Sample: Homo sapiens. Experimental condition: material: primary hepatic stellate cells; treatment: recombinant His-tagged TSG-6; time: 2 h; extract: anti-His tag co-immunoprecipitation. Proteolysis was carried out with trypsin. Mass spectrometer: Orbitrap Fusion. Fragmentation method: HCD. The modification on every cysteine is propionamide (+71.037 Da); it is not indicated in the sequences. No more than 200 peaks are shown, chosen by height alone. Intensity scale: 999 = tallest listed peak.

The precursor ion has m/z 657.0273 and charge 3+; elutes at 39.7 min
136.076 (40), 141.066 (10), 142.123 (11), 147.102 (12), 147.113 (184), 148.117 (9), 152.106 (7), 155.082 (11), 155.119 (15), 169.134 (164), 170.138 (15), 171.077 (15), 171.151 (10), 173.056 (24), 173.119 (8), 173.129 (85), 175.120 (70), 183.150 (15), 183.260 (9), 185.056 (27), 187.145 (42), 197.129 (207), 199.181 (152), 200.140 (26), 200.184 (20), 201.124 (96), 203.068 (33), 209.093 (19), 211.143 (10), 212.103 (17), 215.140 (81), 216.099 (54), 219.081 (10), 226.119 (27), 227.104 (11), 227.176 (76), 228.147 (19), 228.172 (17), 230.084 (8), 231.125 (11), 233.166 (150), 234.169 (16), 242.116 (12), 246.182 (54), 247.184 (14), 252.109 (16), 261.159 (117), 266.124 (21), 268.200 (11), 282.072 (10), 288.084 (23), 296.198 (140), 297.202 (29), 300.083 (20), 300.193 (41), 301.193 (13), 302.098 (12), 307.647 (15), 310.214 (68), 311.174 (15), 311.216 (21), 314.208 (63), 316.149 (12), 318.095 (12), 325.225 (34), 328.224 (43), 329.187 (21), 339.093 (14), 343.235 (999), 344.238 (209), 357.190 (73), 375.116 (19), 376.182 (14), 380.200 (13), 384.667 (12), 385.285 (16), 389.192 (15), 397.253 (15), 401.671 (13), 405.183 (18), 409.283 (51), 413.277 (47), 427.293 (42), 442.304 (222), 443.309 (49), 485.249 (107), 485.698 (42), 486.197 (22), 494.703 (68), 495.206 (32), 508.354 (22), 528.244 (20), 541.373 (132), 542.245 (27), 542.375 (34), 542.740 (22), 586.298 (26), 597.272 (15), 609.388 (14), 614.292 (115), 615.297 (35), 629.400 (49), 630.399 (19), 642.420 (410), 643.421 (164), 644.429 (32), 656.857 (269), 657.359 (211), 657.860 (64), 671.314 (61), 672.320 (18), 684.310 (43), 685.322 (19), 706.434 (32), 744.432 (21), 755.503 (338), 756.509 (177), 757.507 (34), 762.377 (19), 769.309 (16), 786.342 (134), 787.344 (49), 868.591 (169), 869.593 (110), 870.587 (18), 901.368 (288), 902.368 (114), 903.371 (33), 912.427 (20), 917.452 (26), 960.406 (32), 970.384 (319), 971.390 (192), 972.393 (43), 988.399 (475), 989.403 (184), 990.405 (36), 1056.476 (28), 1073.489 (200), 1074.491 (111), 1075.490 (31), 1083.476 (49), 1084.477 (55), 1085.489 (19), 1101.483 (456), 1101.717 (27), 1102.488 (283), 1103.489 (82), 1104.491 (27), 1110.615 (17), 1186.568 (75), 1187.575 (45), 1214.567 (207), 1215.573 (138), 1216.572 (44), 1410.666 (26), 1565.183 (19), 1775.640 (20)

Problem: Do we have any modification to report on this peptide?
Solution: No.

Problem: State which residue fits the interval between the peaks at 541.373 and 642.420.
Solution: gap=101.047; residue=threonine (T); residue mass=101.048

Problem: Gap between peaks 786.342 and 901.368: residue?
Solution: gap=115.026; residue=aspartate (D); residue mass=115.027

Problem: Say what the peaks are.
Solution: 147.113 (y1) | 148.117 (y1 M+1) | 169.134 (internal VP-CO) | 170.138 (internal VP-CO M+1) | 173.056 (internal GD) | 173.129 (internal SL-CO) | 185.056 (internal DS-H2O) | 187.145 (internal IT-CO) | 197.129 (internal VP) | 199.181 (internal LL-CO) | 200.184 (internal LL-CO M+1) | 201.124 (internal SL) | 203.068 (internal DS) | 215.140 (internal IT) | 227.176 (internal LL) | 228.147 (b2) | 228.172 (y2-H2O) | 246.182 (y2) | 247.184 (y2 M+1) | 288.084 (internal GDD) | 296.198 (internal VVP) | 297.202 (internal VVP M+1) | 300.083 (internal DDS-H2O) | 300.193 (internal TVV) | 301.193 (internal TVV M+1) | 302.098 (internal EGD) | 307.647 (b5++) | 310.214 (internal LIT-H2O) | 311.216 (internal LIT-H2O M+1) | 314.208 (internal SLL) | 316.149 (internal DSL) | 318.095 (internal DDS) | 325.225 (y3-H2O) | 328.224 (internal LIT) | 343.235 (y3) | 344.238 (y3 M+1) | 357.190 (b3) | 375.116 (internal GDDS) | 384.667 (b7-H2O++) | 413.277 (internal ITVV) | 427.293 (internal SLLI) | 442.304 (y4) | 443.309 (y4 M+1) | 485.249 (b4) | 485.698 (b9-H2O++) | 486.197 (b9-H2O++ M+1) | 494.703 (b9++) | 495.206 (b9++ M+1) | 541.373 (y5) | 542.245 (b10-H2O++) | 542.375 (y5 M+1) | 586.298 (a5) | 597.272 (b5-NH3) | 614.292 (b5) | 615.297 (b5 M+1) | 642.420 (y6) | 643.421 (y6 M+1) | 644.429 (y6 M+2) | 671.314 (b6) | 672.320 (b6 M+1) | 755.503 (y7) | 756.509 (y7 M+1) | 757.507 (y7 M+2) | 769.309 (b7-NH3) | 786.342 (b7) | 787.344 (b7 M+1) | 868.591 (y8) | 869.593 (y8 M+1) | 901.368 (b8) | 902.368 (b8 M+1) | 903.371 (b8 M+2) | 960.406 (a9) | 970.384 (b9-H2O) | 971.390 (b9-H2O M+1) | 972.393 (b9-H2O M+2) | 988.399 (b9) | 989.403 (b9 M+1) | 990.405 (b9 M+2) | 1073.489 (a10) | 1074.491 (a10 M+1) | 1075.490 (a10 M+2) | 1083.476 (b10-H2O) | 1084.477 (b10-H2O M+1) | 1085.489 (b10-H2O M+2) | 1101.483 (b10) | 1102.488 (b10 M+1) | 1103.489 (b10 M+2) | 1104.491 (b10 M+3) | 1186.568 (a11) | 1187.575 (a11 M+1) | 1214.567 (b11) | 1215.573 (b11 M+1) | 1216.572 (b11 M+2)

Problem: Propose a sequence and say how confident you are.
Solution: RAEQEGDDSLLITVVPVK
Certainty: 0.99

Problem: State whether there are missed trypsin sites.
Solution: 1 found, after R1.

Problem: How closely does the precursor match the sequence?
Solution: Error in ppm: +3.7 (calculated m/z 657.0249).

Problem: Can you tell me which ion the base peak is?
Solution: m/z 343.235 is y3: the last 3 residues (PVK), charge 1+.

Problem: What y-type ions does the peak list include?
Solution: y1, y2, y3, y4, y5, y6, y7 and y8.